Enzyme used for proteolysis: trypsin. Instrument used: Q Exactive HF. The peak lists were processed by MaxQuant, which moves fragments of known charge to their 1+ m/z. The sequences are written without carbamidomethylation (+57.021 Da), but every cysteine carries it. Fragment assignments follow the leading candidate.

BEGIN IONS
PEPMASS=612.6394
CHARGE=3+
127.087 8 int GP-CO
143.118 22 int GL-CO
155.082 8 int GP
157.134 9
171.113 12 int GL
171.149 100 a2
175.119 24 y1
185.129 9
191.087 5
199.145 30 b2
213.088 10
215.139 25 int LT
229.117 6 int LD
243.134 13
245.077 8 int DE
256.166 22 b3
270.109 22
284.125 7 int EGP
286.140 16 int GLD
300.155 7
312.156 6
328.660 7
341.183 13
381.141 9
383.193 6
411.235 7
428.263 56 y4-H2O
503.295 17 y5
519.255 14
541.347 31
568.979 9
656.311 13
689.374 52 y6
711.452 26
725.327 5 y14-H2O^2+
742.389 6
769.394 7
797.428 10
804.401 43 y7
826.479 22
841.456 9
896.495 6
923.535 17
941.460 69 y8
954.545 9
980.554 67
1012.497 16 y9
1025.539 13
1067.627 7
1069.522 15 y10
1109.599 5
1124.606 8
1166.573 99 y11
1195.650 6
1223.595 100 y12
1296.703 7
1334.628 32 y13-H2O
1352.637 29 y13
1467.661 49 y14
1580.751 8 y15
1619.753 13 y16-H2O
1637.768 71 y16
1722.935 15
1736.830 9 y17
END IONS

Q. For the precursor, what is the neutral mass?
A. Mass (neutral) 1834.896 Da, computed as (m/z − 1.00728) × 3.

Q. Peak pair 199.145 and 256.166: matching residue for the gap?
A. The gap comes to 57.021. The residue that fits is glycine (G), residue mass 57.021.

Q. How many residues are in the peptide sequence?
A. The peptide has 18 residues.

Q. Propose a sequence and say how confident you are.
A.
#1 VVGLDEGPGAHDWGGLTR | 99%

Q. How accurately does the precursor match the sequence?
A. Expected m/z 612.6393; deviation +0.1 ppm.

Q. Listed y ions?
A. y1, y5, y6, y7, y8, y9, y10, y11, y12, y13, y14, y15, y16 and y17.

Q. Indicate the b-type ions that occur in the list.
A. b2 and b3.

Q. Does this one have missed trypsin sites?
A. There are none.